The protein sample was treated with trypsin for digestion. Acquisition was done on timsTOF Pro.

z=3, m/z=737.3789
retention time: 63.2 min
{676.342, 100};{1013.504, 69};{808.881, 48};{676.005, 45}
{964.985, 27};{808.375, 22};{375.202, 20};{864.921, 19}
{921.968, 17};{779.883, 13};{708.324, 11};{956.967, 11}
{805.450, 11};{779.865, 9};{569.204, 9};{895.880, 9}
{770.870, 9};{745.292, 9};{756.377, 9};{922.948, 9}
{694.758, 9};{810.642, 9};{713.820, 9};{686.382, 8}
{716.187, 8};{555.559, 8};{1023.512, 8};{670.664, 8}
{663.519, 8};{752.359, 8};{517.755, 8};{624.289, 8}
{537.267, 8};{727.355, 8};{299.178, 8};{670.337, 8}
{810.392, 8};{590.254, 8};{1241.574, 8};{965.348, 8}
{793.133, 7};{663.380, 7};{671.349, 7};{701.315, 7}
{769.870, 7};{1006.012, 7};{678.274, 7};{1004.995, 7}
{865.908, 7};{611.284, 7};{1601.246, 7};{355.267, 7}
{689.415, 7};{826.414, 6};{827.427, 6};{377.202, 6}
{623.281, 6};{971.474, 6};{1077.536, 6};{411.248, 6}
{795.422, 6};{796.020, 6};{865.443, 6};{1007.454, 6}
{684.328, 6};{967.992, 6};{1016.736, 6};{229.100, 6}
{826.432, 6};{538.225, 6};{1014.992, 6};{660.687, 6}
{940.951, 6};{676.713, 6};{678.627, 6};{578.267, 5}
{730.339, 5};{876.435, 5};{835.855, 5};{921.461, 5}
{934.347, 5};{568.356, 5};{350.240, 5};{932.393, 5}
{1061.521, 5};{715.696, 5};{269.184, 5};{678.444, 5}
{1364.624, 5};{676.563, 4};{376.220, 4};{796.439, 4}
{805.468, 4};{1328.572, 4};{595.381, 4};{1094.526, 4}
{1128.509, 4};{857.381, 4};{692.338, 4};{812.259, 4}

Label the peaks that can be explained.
{"676.342": "y18^3 iso1", "1013.504": "y18^2", "676.005": "y18^3", "964.985": "y17^2", "808.375": "y14^2", "375.202": "y3", "864.921": "y15^2", "779.883": "y13^2", "770.870": "y13-H2O^2", "1023.512": "b19-H2O^2", "1004.995": "y18-NH3^2", "730.339": "y12^2", "921.461": "y16^2", "1061.521": "y19-NH3^2", "805.468": "y7", "595.381": "b6", "1094.526": "y9"}

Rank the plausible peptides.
{"AIPSIIGVNNHEC[+57.0215]GFLLPMK": "99%"}